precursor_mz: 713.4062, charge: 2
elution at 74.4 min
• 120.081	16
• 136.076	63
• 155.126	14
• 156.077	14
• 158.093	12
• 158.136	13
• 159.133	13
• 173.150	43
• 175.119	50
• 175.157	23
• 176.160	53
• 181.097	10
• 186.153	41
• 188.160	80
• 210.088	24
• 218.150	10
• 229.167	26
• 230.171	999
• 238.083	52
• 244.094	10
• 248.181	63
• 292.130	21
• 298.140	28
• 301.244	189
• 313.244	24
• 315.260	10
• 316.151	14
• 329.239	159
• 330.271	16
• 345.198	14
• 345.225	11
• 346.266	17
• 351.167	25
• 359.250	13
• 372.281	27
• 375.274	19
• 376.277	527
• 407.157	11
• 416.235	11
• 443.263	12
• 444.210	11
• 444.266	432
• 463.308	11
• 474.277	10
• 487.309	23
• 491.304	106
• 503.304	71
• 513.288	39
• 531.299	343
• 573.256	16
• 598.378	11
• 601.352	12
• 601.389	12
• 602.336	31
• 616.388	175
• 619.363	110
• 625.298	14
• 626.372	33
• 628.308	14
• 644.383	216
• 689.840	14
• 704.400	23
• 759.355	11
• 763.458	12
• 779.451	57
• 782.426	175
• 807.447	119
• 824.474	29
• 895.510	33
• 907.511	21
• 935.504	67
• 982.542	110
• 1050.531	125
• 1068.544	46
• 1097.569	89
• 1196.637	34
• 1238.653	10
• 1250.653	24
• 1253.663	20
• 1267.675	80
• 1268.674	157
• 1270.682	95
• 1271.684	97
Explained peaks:
ion	m/z
y1 +K(+229.16)	376.277
y2 +D	491.304
y3 +Q	619.363
y4 +Y	782.426
y5 +I	895.510
y6 +S	982.542
y7 +N(+0.98)	1097.569
b1 +(+229.16)-V	329.239
b2 +N(+0.98)	444.266
b3 +S	531.299
b4 +I	644.383
b5 +Y	807.447
b6 +Q	935.504
b7 +D	1050.531
y1-NH3	359.250
y2-NH3	474.277
y3-H2O	601.352
y3-NH3	602.336
b3-H2O	513.288
b4-H2O	626.372
a1	301.244
a3	503.304
a4	616.388
a5	779.451
a6	907.511
p-H2O 2+	704.400
internal-QD	244.094
internal-YQ	292.130
internal-N(+0.98)SI-H2O	298.140
internal-N(+0.98)SI	316.151
internal-YQD	407.157
Y immonium	136.076
cleaved tag	230.171
Proposed peptide: (+229.16)-VN(+0.98)SIYQDK(+229.16)
ID confidence: high
Theoretical neutral mass: 1424.7917 Da; Error: +4.3 ppm; Backbone bonds with an ion: 7 of 7; Residues the ladder does not order: none

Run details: This one is from Mus musculus. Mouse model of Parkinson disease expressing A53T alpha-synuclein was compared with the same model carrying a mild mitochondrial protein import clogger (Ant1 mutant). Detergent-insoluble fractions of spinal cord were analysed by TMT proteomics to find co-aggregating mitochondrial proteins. Sample conditions: material: spinal cord, Triton X-100 insoluble fraction; extract: 0.5% Triton X-100 insoluble fraction. Proteolytic enzyme: trypsin. Spectra from Orbitrap Fusion Lumos.